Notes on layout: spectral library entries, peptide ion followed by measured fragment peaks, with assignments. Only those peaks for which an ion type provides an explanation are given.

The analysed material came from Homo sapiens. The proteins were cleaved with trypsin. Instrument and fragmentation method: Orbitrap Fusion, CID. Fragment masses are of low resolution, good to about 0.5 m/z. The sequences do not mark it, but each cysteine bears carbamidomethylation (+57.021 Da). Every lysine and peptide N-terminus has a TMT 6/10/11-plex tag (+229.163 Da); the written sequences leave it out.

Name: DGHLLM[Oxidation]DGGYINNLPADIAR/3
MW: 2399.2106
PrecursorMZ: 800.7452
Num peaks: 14
456.72 10 b6++
542.83 12 b8++
571.40 29 b9++
642.35 100 y6+
652.89 91 b10++
687.57 11 y13++
709.53 41 b11++
755.37 20 y7+
756.46 8 y7+ isotope
869.29 23 y8+
880.06 98 b14++
912.50 14 b6+
983.25 45 y9+
1078.07 8 b18++
Assignment confidence: very strong, 99%

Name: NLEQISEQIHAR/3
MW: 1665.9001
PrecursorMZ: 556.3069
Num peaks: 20
246.15 15 y2+
383.16 48 y3+
420.77 28 y7++
440.34 24 b2-NH3+
449.00 35 b6-H2O++
457.26 34 b2+
477.26 26 y8++
496.34 34 y4+
497.39 8 y4+ isotope
550.37 30 p-H2O+++
586.45 61 b8++ or b3+
624.27 41 y5+
625.30 11 y5+ isotope
711.47 40 b10++
714.29 100 b4+
746.86 24 b11++
753.24 35 y6+
754.38 13 y6+ isotope
827.52 47 b5+
840.48 85 y7+
Assignment confidence: very strong, 99%

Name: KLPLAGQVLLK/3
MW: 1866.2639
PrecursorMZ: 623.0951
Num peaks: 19
294.51 4 b1++
351.09 9 b2++
376.48 22 y1+
377.57 6 y1+ isotope
456.28 27 b4++
489.58 27 y2+
490.58 5 y2+ isotope
491.72 25 b5++
520.29 16 b6++
584.39 100 y9++ or b7++
587.54 5 b1+
602.51 34 y3+
603.67 12 y3+ isotope
633.89 60 b8++
690.41 49 b9++
701.47 19 y4+
702.56 6 y4+ isotope
829.44 2 y5+
886.42 9 y6+
Assignment confidence: very strong, 99%